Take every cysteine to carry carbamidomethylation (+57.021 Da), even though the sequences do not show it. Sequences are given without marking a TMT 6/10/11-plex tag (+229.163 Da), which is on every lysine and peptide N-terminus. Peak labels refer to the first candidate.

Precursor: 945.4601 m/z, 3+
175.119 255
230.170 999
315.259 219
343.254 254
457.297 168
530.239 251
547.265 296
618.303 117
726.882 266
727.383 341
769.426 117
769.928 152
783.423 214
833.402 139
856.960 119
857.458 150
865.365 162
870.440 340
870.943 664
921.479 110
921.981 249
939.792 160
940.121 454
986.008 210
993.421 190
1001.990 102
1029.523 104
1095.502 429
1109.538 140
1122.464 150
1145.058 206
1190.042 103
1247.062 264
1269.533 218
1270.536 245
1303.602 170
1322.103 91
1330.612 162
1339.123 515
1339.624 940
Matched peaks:
ion	m/z
y1	175.119
y5	547.265
y6	618.303
y8	865.365
y9	993.421
y10	1122.464
y11	1269.533
y13 2+	870.440
b1	343.254
b2	457.297
b5	833.402
b7	1095.502
b8 2+	726.882
b9 2+	783.423
b10 2+	856.960
b11 2+	921.479
y5-NH3	530.239
a1	315.259
prec-NH3 3+	939.792
whole tag	230.170
b8 2+ isotope	727.383
b10 2+ isotope	857.458
y13 2+ isotope	870.943
prec-NH3 3+ isotope	940.121
y11 isotope	1270.536
Candidate: INSCEFDKIFEQSCAPGSMR (confidence 99%)
Modifications: only the fixed ones
Monoisotopic mass: 2833.3603 Da
Error: -0.6 ppm
From protein: Serotransferrin (TF, A0ABI7XZV6)
Location: 497-516
Organism: Felis catus
Residues the ladder does not order: S3-E5, F6-D7, S13-C14, P16-M19

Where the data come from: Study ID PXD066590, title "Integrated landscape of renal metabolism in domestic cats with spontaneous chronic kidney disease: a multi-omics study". The biological material was derived from Felis catus. Conditions of this sample: material: kidney medulla. Proteolytic enzyme: trypsin. The data come from Orbitrap Fusion Lumos.